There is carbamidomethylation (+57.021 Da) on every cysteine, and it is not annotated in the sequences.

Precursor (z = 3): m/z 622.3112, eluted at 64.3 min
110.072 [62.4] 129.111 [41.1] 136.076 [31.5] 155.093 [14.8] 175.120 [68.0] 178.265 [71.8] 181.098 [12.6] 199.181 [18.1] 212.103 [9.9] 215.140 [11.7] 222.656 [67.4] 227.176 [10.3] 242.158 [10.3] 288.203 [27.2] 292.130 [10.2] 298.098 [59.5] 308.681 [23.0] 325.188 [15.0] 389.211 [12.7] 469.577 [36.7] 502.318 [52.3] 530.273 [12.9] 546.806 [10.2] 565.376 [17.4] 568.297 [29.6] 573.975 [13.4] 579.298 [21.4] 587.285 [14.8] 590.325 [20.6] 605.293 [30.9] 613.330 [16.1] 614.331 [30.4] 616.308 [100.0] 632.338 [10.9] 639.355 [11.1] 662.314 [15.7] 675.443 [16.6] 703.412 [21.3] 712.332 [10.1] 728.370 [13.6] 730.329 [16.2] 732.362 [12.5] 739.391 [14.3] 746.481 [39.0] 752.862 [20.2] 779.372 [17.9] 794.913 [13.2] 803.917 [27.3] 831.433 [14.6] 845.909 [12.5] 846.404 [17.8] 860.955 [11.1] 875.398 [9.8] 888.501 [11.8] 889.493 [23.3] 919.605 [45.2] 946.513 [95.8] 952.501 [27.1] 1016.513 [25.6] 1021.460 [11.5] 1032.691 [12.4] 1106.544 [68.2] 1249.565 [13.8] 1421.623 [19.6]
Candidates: {"ETIDRDYQVEGDLRR": "very likely, 90%"}
PTMs: none; Monoisotopic mass: 1863.9075 Da; Precursor mass error: +2.3 ppm; Bond coverage: 6 of 14; Taxon: Rhizobium etli
Fragment ions:
136.08: imm Y
175.12: y1
222.66: y3^2
308.68: y5^2
568.30: y9^2
579.30: y14^3
616.31: prec-H2O^3
712.33: b6-H2O
728.37: y6-NH3
752.86: y12-NH3^2
845.91: b14^2
846.40: b14^2 M+1
875.40: b7-H2O
1021.46: b8
1249.57: b10
1421.62: b12
Another precursor seems to contribute: HCGWLTAATAR/2 at m/z 622.30, with b2 298.10, y6 590.33, y7 703.41, y8 889.49, y9 946.51, y10 1106.54

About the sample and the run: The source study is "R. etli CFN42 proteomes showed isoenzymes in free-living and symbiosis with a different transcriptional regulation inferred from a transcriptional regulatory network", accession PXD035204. Biological source: Rhizobium etli CFN 42. Sample conditions: strain: CFN42; material: free-living cells; setting: free-living culture; time: 6 h growth; medium: minimal medium with ammonium chloride and succinate. The proteins underwent trypsin digestion. Measured on LTQ (HCD).